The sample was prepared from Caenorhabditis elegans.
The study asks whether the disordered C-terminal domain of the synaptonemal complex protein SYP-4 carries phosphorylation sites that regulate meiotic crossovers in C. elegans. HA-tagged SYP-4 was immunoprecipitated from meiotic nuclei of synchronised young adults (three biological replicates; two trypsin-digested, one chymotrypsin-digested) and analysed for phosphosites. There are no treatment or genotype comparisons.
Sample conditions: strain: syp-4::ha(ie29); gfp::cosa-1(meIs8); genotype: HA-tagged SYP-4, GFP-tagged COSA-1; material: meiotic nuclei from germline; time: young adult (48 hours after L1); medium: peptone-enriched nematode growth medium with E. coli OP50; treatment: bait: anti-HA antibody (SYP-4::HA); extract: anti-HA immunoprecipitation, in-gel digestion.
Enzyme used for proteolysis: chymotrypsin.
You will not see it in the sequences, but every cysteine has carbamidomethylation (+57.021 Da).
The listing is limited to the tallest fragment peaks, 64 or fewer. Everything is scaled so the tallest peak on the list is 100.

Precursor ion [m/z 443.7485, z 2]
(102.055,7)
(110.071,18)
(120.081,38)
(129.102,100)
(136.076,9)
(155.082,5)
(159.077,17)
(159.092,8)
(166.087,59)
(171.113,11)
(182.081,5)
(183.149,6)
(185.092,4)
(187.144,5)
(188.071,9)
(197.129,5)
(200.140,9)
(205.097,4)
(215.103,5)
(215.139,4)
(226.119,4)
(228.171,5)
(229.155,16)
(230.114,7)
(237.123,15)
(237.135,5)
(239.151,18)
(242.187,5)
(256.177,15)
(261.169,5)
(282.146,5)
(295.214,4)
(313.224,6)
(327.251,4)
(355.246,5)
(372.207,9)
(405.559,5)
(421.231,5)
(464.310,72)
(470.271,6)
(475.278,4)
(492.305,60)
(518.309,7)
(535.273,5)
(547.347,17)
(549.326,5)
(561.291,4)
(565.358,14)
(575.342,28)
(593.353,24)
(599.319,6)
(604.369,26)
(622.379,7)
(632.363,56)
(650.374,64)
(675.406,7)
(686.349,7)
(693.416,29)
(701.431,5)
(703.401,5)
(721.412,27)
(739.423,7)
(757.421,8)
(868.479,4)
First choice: VRVHTGAF
Chance of being right: 0.99
Calculated monoisotopic mass: 885.4821 Da
Error: +0.4 ppm
Explained intensity: 61%
Cleavages seen: 6 of 7
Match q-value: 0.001
From protein: tRNA (guanine(26)-N(2))-dimethyltransferase (trm-1, Q23270)
Location: 264-271
Taxon: Caenorhabditis elegans
Precursor neutral mass: 885.482 Da
Peaks accounted for: imm(H) = 110.07, imm(F) = 120.08, int TG = 159.08, y1 = 166.09, int TGA = 230.11, y2 = 237.12, int VH = 237.14, b2-NH3 = 239.15, b2 = 256.18, a3 = 327.25, b3 = 355.25, a4 = 464.31, b4-NH3 = 475.28, b4 = 492.31, a5 = 565.36, b5-H2O = 575.34, b5 = 593.35, a6 = 622.38, b6-H2O = 632.36, b6 = 650.37, a7 = 693.42, b7-H2O = 703.40, b7 = 721.41